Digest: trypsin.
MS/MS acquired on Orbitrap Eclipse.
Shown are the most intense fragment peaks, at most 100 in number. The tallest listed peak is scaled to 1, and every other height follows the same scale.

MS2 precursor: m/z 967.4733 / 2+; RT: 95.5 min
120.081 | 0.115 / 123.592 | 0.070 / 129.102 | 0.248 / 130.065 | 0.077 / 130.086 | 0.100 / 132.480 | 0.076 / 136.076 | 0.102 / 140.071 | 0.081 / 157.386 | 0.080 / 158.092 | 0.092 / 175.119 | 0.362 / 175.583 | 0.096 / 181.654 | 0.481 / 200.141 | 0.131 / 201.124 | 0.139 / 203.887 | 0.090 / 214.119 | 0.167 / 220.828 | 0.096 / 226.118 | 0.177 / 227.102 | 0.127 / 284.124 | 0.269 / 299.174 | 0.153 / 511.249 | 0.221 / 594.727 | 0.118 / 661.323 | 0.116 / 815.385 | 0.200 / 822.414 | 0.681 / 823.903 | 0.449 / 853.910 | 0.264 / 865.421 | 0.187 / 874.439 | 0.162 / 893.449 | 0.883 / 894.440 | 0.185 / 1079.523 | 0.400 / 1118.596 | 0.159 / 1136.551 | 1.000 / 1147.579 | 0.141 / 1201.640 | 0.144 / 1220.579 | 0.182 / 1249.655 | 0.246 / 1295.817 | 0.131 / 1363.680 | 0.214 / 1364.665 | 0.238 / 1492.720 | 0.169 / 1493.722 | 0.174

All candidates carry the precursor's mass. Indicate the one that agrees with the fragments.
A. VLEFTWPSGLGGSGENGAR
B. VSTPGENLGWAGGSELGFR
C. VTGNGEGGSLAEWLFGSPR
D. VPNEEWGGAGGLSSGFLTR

The answer is B, VSTPGENLGWAGGSELGFR. Matched b and y fragment ions: 1 for A, 8 for B, 2 for C and 1 for D.

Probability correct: 99%
Ion assignments: 120.08 F immonium | 158.09 y1-NH3 | 175.12 y1 | 284.12 int. PGE | 511.25 int. PGENL | 815.39 y16-NH3++ | 822.41 y8 | 823.90 y16++ | 865.42 y17-H2O++ | 893.45 y9 | 1079.52 y10 | 1136.55 y11 | 1363.68 y13 | 1492.72 y14 | 1493.72 y14 13C